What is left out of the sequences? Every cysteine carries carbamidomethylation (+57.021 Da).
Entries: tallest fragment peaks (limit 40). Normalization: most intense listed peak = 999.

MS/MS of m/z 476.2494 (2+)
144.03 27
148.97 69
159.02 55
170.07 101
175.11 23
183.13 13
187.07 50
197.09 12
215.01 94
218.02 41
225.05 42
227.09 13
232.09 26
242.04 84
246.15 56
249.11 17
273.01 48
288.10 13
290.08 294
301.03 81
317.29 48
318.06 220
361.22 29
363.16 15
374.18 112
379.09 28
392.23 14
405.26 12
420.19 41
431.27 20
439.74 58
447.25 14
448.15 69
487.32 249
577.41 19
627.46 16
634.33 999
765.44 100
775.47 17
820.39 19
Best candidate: WMFLQAR (99%)
Molecular formula: C45H66N12O9S | Share of listed intensity explained: 65% | Order not fixed by the main ion series: none
Assigned peaks: 175.11 y1 | 246.15 y2 | 290.08 a2 | 318.06 b2 | 374.18 y3 | 448.15 b3-NH3 | 487.32 y4 | 634.33 y5 | 765.44 y6

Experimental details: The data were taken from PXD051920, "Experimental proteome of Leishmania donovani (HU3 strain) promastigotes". The analysed material came from Leishmania donovani. Sample details: strain: HU3; material: promastigote cells; time: mid-logarithmic growth phase; medium: RPMI with 10% fetal bovine serum and hemin. The peptides come from proteins digested with trypsin. Instrument for these spectra: LTQ Orbitrap Velos. Fragment m/z values are accurate only to about 0.5.